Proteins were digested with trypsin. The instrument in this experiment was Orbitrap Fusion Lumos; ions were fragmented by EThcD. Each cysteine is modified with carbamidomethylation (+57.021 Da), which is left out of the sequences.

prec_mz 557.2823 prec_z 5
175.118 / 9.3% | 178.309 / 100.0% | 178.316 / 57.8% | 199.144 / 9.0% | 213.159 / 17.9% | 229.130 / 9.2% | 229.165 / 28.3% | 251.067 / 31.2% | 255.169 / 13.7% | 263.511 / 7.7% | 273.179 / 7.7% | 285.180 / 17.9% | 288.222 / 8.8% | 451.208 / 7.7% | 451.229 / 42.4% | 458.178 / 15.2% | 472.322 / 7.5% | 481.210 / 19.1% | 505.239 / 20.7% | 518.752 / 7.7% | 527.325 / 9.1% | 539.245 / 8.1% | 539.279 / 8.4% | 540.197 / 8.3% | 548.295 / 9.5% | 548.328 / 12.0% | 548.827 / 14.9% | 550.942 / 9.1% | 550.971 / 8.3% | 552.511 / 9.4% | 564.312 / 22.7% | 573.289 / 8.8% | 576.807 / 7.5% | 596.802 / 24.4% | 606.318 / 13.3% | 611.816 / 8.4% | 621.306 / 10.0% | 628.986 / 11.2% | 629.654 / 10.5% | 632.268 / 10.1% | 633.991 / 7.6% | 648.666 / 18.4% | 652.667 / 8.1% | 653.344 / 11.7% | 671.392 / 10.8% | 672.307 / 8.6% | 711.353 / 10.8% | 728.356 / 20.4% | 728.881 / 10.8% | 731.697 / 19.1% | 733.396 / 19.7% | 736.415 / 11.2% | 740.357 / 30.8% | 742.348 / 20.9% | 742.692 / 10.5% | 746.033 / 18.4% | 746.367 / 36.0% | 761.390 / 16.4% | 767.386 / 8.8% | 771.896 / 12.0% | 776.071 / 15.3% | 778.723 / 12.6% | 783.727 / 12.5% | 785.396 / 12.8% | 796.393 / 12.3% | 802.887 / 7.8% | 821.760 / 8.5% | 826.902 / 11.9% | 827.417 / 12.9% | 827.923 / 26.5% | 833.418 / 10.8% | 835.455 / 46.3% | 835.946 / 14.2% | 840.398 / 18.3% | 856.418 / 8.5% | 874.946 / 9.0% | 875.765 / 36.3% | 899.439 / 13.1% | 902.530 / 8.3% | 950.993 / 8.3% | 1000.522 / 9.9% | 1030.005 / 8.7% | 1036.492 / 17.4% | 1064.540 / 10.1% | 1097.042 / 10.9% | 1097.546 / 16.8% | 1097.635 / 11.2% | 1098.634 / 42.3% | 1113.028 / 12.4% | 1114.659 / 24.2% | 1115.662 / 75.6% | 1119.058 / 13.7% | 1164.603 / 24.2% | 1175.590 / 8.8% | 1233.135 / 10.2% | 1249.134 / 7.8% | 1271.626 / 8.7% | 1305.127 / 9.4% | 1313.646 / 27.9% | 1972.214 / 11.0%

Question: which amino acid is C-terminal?
Arginine, written R.

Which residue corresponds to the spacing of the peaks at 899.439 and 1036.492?
The separation is 137.053, consistent with histidine (H) at residue mass 137.059.

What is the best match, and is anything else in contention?
MGDHLTNLHRLGGPEAGLGEYLFER (firm, 98%)

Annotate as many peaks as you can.
- y1, 175.118
- y3, 451.229
- c4, 458.178
- c9++, 518.752
- z4, 548.295
- y4, 564.312
- c10++, 596.802
- z17+++, 628.986
- c18+++, 629.654
- c19+++, 648.666
- c11++, 653.344
- c6, 672.307
- z5, 711.353
- b21+++, 740.357
- c21+++, 746.033
- c21+++ isotope, 746.367
- z21+++, 776.071
- c22+++, 783.727
- z15++, 796.393
- z22+++, 821.760
- z6, 840.398
- y6, 856.418
- c24+++, 875.765
- c8, 899.439
- y17++, 950.993
- c9, 1036.492
- y19++, 1064.540
- b11-NH3, 1271.626

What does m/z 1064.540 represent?
Peak m/z 1064.540 -> y19++: the last 19 residues (NLHRLGGPEAGLGEYLFER), charge 2+.

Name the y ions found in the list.
y1, y3, y4, y6, y17 and y19.

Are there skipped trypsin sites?
Missed cleavages: 1; C-terminal to R10.

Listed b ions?
b21.